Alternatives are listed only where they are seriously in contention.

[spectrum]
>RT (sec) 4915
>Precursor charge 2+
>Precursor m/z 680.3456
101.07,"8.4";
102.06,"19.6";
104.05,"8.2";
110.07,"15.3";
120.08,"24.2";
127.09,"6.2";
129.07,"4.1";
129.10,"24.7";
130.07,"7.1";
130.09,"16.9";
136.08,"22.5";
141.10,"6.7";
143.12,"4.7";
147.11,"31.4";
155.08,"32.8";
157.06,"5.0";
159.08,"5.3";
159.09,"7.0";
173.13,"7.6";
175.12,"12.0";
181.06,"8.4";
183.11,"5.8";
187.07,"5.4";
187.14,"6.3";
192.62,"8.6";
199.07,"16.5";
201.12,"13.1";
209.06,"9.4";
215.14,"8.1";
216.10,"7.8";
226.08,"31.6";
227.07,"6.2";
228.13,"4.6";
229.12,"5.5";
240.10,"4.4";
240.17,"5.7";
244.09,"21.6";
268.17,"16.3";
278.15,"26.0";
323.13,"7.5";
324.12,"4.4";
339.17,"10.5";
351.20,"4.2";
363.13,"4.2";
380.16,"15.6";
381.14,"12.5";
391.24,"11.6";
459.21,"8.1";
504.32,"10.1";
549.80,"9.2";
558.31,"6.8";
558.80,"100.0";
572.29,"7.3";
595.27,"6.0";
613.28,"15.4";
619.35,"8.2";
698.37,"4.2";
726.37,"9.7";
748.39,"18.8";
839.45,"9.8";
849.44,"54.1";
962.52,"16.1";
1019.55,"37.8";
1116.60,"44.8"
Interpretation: ENPGLTQ(deam)DIIMK
How sure: high
PTMs: deamidation on Q7
Formula: C58H98N14O21S
Error: +1.1 ppm
Protein match: Programmed cell death protein 10 (PDCD10, Q9BUL8)
Species: Homo sapiens
Neutral mass: 1358.677 Da
Order taken from the database: E1-N2
Peak identities: y10^2+ at 558.80, y7 at 849.44, y10 at 1116.60, y9 at 1019.55, internal PG at 155.08, b2-H2O at 226.08, y1 at 147.11, y2 at 278.15, y1-H2O at 129.10, b2 at 244.09, a1 at 102.06, y6 at 748.39, y1-NH3 at 130.09, internal PGL at 268.17, y8 at 962.52, b4-H2O at 380.16, internal PGLTQ(deam)D at 613.28, internal DI-CO at 201.12, b4-NH3 at 381.14, y3 at 391.24, y4 at 504.32, y10-H2O^2+ at 549.80, Imm-M at 104.05, y5 at 619.35, internal LT at 215.14, internal LTQ(deam)D at 459.21, a2 at 216.10, b3-H2O at 323.13, internal LT-CO at 187.14, b2-NH3 at 227.07, internal PG-CO at 127.09, b6-NH3 at 595.27, internal DI at 229.12, b3-NH3 at 324.12

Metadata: Biological source: Homo sapiens. Conditions of this sample: material: saliva; clinical group: healthy; fraction: 3. Proteolysis: trypsin. Fragmentation type: HCD.